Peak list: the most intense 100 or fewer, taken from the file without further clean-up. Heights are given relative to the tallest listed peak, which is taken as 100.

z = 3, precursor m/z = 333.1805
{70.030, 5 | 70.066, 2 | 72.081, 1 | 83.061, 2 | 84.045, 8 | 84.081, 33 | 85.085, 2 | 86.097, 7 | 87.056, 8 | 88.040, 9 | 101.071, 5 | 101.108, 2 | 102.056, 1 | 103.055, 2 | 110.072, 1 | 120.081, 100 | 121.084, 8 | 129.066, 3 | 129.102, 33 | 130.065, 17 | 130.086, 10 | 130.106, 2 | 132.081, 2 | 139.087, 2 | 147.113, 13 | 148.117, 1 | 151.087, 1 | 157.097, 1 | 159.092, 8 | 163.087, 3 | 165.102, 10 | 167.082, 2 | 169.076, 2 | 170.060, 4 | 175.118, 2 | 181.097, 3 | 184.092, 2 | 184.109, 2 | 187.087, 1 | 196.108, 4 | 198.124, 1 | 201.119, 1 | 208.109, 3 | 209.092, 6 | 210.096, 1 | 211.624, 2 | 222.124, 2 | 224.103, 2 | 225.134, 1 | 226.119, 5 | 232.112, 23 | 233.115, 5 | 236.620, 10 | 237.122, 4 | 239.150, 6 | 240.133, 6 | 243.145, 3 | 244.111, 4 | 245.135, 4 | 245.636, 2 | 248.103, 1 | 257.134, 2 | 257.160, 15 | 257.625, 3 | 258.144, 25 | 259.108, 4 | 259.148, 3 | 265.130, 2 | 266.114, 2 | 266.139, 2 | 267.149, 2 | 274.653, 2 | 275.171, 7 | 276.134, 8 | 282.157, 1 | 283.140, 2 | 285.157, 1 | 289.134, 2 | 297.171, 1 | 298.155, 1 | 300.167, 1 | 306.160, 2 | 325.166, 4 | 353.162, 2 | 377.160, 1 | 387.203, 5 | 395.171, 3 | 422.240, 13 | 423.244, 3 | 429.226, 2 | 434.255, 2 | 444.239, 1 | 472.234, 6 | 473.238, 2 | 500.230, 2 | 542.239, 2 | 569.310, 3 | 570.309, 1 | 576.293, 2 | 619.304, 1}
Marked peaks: y1 +K (147.113) | y2 +Q (275.171) | y3 +F (422.240) | y3 2+ (211.624) | y4 +F (569.310) | y4 2+ (285.157) | b2 +NK (243.145) | b3 +W (429.226) | b4 +F (576.293) | y1-H2O (129.102) | y1-NH3 (130.086) | y2-H2O (257.160) | y2-NH3 (258.144) | b2-H2O (225.134) | b2-NH3 (226.119) | a1 (87.056) | immonium Q-NH3 (84.045) | immonium K-NH3 (84.081) | immonium Q (101.071) | immonium K (101.108) | immonium F (120.081) | immonium W (159.092) | immonium K-NH3 isotope (85.085) | immonium F isotope (121.084) | y1-H2O isotope (130.106) | y1 isotope (148.117) | y2-NH3 isotope (259.148) | y3 isotope (423.244) | y4 isotope (570.309)
Suggested sequence: NKWFFQK
Match confidence: near certain
Competing matches: none close
Mass error: +1.5 ppm | Share of listed intensity explained: 57% | Backbone bonds with an ion: 5 of 6 | Source protein: Large ribosomal subunit protein eL27 (RPL27, P61353) | Protein's organism: Homo sapiens | Measured neutral mass: 996.520 Da

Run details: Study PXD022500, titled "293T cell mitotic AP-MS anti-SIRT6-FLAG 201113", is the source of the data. The material is from Homo sapiens. The sample: strain: HEK293T; material: cells; treatment: paclitaxel (mitotic arrest); time: mitosis; medium: DMEM with 10% fetal bovine serum; extract: anti-FLAG immunoprecipitation, in-gel digest. Proteins were proteolysed with trypsin. Acquisition details: instrument Q Exactive HF, fragmentation HCD.